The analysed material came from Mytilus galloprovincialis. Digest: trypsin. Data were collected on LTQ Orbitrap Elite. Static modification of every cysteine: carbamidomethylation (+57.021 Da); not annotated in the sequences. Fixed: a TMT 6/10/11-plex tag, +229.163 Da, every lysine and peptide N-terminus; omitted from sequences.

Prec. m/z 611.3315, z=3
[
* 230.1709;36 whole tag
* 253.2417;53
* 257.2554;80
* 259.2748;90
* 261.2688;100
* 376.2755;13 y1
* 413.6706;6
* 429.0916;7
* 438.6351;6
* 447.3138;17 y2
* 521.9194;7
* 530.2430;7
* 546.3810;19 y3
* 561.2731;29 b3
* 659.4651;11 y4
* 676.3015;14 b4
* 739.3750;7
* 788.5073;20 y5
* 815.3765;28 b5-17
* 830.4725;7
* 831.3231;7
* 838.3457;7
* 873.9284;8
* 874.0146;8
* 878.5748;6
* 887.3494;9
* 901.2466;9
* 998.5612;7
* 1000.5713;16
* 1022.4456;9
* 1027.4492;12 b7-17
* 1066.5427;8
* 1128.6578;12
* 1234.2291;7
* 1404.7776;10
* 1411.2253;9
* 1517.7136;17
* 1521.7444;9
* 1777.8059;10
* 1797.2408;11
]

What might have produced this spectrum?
{"DTDDRPDELVAK": "99%"}